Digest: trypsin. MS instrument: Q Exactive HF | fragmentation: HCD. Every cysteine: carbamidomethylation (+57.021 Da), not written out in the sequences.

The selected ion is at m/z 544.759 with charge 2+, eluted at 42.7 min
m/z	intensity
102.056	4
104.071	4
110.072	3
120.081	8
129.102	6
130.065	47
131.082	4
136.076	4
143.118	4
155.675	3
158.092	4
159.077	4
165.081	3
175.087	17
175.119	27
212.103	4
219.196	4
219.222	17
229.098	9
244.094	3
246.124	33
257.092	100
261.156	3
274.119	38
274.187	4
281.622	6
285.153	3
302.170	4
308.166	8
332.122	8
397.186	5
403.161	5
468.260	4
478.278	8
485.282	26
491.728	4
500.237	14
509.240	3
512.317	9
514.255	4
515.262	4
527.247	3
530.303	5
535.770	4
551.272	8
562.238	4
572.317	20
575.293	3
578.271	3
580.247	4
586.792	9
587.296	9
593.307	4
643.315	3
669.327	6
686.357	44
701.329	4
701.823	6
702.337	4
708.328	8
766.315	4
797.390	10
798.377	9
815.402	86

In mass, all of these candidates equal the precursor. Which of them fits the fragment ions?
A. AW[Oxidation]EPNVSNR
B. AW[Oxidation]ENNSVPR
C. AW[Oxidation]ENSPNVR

It's C: AW[Oxidation]ENSPNVR. The counts of b and y ions that match are 6 for A, 7 for B and 9 for C.

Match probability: 90%
Peak identities: 102.06 -> Imm-E; 158.09 -> y1-NH3; 175.12 -> y1; 212.10 -> internal-PN; 244.09 -> internal-EN; 246.12 -> a2; 274.12 -> b2; 274.19 -> y2; 332.12 -> internal-W[Oxidation]E; 403.16 -> b3; 468.26 -> y4-NH3; 485.28 -> y4; 500.24 -> y8-H2O^2; 509.24 -> y8^2; 572.32 -> y5; 669.33 -> y6-NH3; 686.36 -> y6; 797.39 -> y7-H2O; 798.38 -> y7-NH3; 815.40 -> y7